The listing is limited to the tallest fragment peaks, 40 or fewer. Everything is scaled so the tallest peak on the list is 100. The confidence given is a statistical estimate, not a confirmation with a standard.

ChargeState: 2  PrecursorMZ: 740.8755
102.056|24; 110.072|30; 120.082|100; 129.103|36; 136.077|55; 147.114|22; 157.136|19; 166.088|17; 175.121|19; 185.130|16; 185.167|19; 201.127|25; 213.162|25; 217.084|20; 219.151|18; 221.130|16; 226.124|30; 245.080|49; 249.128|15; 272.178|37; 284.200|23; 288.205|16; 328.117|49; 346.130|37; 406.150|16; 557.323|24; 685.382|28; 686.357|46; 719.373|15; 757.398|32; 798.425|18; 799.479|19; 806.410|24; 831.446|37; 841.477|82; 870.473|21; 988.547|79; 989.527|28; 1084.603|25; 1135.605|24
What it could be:
1. DETFFGVQWVRP, probability 99%
Chemical formula: C70H97N17O19 | Precursor error: +14.7 ppm | Backbone bonds with an ion: 7 of 11 | Species: Homo sapiens | Precursor neutral mass: 1479.736 Da | Termini: one end was not made by the enzyme
Annotation: 272.18 (y2+) | 557.32 (y4+) | 685.38 (y5+) | 841.48 (y7+) | 988.55 (y8+) | 1135.61 (y9+) | 245.08 (b2+) | 346.13 (b3+) | 328.12 (b3-H2O+) | 217.08 (a2+) | 102.06 (immonium E) | 120.08 (immonium F)

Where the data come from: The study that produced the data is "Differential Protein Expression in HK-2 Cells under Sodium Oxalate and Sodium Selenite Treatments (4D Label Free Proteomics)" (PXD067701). Source species: Homo sapiens. Conditions of this sample: strain: HK-2; material: cells. The digestion used trypsin. Tandem mass spectra were obtained on Q Exactive by means of HCD fragmentation.